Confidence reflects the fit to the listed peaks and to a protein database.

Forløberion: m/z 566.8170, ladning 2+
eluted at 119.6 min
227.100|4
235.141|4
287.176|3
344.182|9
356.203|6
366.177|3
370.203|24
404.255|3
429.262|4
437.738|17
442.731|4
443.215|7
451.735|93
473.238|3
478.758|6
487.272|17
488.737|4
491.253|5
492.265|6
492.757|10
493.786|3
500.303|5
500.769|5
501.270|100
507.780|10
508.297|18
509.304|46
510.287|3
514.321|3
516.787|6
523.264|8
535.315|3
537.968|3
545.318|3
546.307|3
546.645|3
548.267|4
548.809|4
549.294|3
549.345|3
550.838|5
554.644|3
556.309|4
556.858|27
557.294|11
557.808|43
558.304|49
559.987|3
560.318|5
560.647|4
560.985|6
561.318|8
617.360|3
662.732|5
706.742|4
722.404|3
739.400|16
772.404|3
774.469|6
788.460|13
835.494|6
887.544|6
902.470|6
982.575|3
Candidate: QRIFGHYVL, probability 80% / another sequence or form, probability 20%
Measured neutral mass: 1131.619 Da
Explained peaks: b8(2+) = 501.270, b7(2+) = 451.735, precursor-NH3(2+) = 558.304, precursor-H2O(2+) = 557.808, b6(2+) = 370.203, b6 = 739.400, b8-NH3(2+) = 492.757, b7 = 902.470, b8-H2O(2+) = 492.265, b7-H2O(2+) = 442.731, b4 = 545.318

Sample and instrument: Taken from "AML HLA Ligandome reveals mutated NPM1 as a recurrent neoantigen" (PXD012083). Sample from Homo sapiens. Sample conditions: material: peripheral blood mononuclear cells; clinical group: acute myeloid leukemia; extract: HLA-bound peptides (immunoprecipitation). Data were acquired on peptides that had not been treated with a protease. The experiment used CID for fragmentation.